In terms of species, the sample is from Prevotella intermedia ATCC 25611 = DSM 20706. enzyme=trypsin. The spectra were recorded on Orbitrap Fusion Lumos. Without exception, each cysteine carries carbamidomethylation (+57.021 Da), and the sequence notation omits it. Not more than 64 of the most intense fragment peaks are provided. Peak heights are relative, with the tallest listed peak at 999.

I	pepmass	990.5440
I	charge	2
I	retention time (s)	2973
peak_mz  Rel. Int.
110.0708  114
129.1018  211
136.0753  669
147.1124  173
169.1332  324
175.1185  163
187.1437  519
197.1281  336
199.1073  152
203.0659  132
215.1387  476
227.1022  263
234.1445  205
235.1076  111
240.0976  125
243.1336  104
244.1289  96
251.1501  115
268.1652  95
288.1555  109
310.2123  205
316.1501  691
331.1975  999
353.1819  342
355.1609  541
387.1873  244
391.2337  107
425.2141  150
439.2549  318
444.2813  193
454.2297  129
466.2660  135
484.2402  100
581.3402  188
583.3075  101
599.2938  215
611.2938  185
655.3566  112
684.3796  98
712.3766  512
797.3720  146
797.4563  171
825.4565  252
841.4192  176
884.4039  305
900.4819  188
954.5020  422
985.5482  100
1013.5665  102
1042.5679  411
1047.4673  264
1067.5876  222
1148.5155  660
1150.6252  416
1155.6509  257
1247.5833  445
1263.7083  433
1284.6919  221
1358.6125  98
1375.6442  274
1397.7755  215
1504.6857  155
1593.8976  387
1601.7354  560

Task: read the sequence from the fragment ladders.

Precursor at m/z 990.5440 and 2+, hence neutral mass 1979.073 Da.

y series, read from the C-terminus, starting from water plus a proton (19.018):
y1 147.1124: +128.0946 = K
y2 234.1445: +87.0321 = S
y3 331.1975: +97.0530 = P
y4 444.2813: +113.0838 = L/I
y5 581.3402: +137.0589 = H
y(n) 985.5482: +404.2080 = a gap, not read here
y(n) 1042.5679: +57.0197 = G
y(n) 1155.6509: +113.0830 = L/I
y(n) 1284.6919: +129.0410 = E
y(n) 1397.7755: +113.0836 = L/I
y(n) 1593.8976: +196.1221 = a gap consistent with P + V
What is left from the last y ion to MH+: 386.18 = a gap, not read here

b series, N-terminal end first, starting from the mass of a proton (1.007):
b2 203.0659: +202.0586 = a gap consistent with A + M, or D + S
b3 316.1501: +113.0842 = L/I
b4 387.1873: +71.0372 = A
b5 484.2402: +97.0529 = P
b6 583.3075: +99.0673 = V

These steps get as far as <202.0586>LAPVLELG<404.2080>HLPSK, leaving the gaps open. Leu and Ile weigh the same, so both are written L.

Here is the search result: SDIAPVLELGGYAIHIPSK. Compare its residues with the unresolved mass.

202.0586 = SD (calculated 202.059)
404.2080 = GYAI (calculated 404.206)
Whole peptide: calculated 1979.073 Da, measured 1979.073.

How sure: confident
Fragment assignments:
y3	331.1975
b3	316.1501
imm. Y	136.0753
y10	1042.5679
y15	1593.8976
int. PVLE	439.2549
y11	1155.6509
b4	387.1873
y12	1284.6919
y13	1397.7755
y1-H2O	129.1018
int. PVL	310.2123
y2	234.1445
y4	444.2813
y5	581.3402
y1	147.1124
y15^2	797.4563
b2	203.0659
imm. H	110.0708
a3	288.1555
b6	583.3075
y9	985.5482
b5	484.2402
int. APV	268.1652